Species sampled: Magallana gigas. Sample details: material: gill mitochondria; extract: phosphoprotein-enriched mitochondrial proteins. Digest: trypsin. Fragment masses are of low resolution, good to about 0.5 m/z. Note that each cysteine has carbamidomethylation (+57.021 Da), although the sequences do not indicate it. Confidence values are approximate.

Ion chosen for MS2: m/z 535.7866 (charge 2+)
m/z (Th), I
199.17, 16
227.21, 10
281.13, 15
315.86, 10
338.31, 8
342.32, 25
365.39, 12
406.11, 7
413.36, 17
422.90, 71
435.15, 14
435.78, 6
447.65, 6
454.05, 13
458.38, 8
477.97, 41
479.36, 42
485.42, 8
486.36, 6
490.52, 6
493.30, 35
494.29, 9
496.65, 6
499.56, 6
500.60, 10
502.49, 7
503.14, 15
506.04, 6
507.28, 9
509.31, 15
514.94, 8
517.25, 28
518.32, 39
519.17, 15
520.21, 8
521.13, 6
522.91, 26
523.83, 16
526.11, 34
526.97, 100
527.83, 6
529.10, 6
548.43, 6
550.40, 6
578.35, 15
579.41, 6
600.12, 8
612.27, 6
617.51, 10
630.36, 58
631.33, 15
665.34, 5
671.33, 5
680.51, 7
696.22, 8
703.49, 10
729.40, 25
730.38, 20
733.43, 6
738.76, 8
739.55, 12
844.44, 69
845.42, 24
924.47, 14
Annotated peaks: a2 199.17, b2 227.21, y5^2+ 315.86, b3 342.32, y6^2+ 365.39, y3 406.11, a4 or b7^2+ 413.36, y7^2+ 422.90, y8^2+ 479.36, y4 493.30, y4 M+1 494.29, p-H2O^2+ 526.97, a5 550.40, b5 578.35, b5 M+1 579.41, y5-H2O 612.27, y5 630.36, y5 M+1 631.33, b6 665.34, y6 729.40, y7 844.44, y7 M+1 845.42, b8 924.47
Top hit: LLDVHSCVK
Certainty: confident
Modifications: only the fixed ones
Molecular formula: C46H79N13O14S
Calculated mass: 1069.5590 Da
Intensity explained: 55%
Precursor neutral mass: 1069.559 Da
Order taken from the database: C7-V8